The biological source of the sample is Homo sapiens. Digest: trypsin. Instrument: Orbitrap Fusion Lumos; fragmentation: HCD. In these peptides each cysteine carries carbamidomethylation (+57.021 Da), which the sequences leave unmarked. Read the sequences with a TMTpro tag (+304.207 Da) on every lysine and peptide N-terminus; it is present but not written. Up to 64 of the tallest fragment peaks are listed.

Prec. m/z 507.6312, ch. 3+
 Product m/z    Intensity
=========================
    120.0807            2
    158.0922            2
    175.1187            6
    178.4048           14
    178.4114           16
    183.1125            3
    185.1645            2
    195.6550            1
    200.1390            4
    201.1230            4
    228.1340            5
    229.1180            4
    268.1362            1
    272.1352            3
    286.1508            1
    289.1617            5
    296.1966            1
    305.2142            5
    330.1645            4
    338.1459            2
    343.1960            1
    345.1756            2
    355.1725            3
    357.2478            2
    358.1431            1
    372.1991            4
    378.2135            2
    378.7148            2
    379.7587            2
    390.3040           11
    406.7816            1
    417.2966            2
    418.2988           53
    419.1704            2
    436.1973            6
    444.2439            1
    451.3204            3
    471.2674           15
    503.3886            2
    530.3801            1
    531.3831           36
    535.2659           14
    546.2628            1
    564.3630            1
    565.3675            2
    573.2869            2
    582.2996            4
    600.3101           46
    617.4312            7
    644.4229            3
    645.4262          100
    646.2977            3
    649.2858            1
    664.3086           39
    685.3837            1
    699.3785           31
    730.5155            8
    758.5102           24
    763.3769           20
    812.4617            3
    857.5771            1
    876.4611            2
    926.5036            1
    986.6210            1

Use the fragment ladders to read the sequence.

The 3+ precursor ion, m/z 507.6312, has neutral mass 1519.872 Da.

From a start of water plus a proton (19.018), the y ions read from the C-terminal end:
y1 175.1187: +156.1009 = R
y2 289.1617: +114.0430 = N
y3 436.1973: +147.0356 = M(+15.99)
y4 535.2659: +99.0686 = V
y5 664.3086: +129.0427 = E
y6 763.3769: +99.0683 = V
y7 876.4611: +113.0842 = L/I
Difference between MH+ and the last y ion: 644.42 = an unresolved gap

Starting from a proton (1.007), the b series reads from the N-terminus:
b1 418.2988: +417.2915 = L/I with the terminal +304.21
b2 531.3831: +113.0843 = L/I
b3 645.4262: +114.0431 = N
b4 758.5102: +113.0840 = L/I
b5 857.5771: +99.0669 = V
b6 986.6210: +129.0439 = E

Record: peptide IINIVEVM[Oxidation]NR, matched; mass 1519.872 Da, calculated. Note that the steps do not separate L from I.

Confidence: 99%
Ions assigned:
- 175.12: y1
- 289.16: y2
- 436.20: y3
- 535.27: y4
- 268.14: y4++
- 664.31: y5
- 763.38: y6
- 876.46: y7
- 418.30: b1
- 531.38: b2
- 645.43: b3
- 758.51: b4
- 857.58: b5
- 986.62: b6
- 158.09: y1-NH3
- 272.14: y2-NH3
- 372.20: y3-CH4SO
- 419.17: y3-NH3
- 471.27: y4-CH4SO
- 600.31: y5-CH4SO
- 646.30: y5-H2O
- 699.38: y6-CH4SO
- 812.46: y7-CH4SO
- 926.50: y8-CH4SO
- 390.30: a1
- 503.39: a2
- 617.43: a3
- 730.52: a4
- 200.14: int(IN-CO)
- 201.12: int(VE-CO)
- 228.13: int(IN)
- 229.12: int(VE)
- 305.21: whole tag